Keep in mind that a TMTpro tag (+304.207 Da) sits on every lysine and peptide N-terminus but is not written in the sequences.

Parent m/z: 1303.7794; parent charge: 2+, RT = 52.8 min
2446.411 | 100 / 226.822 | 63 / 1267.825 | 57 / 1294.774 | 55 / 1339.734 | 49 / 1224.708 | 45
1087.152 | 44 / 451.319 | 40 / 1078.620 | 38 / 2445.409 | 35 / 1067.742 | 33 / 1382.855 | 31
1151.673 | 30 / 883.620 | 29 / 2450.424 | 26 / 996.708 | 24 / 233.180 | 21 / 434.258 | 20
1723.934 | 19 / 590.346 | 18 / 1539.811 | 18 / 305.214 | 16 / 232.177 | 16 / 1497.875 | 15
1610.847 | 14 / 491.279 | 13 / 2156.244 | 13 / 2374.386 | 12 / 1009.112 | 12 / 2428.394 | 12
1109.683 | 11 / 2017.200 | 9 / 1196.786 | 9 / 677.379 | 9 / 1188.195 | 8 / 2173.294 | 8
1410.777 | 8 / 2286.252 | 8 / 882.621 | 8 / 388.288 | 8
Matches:
* EGVSKDDAEALKK	very strong, 99%
Mods: only the fixed ones
Chemical formula: C90[13C]28H200N20[15N]8O35
Theoretical neutral mass: 2605.5433 Da
Backbone bonds with an ion: 12 of 12
Precursor neutral mass: 2605.544 Da
Peak labels:
y6	1267.825
parent-H2O^2+	1294.774
b7	1339.734
b6	1224.708
y12^2+	1087.152
y1	451.319
b12^2+	1078.620
y4	1067.742
y7	1382.855
y2	883.620
y3	996.708
b1	434.258
b11	1723.934
b3	590.346
b9	1539.811
whole tag	305.214
y8	1497.875
b10	1610.847
b2	491.279
b12	2156.244
y10^2+	1009.112
b5	1109.683
y10	2017.200
y5	1196.786
b4	677.379
y12	2173.294
b8	1410.777

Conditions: Proteins were proteolysed with trypsin. Spectrometer: Orbitrap Fusion Lumos.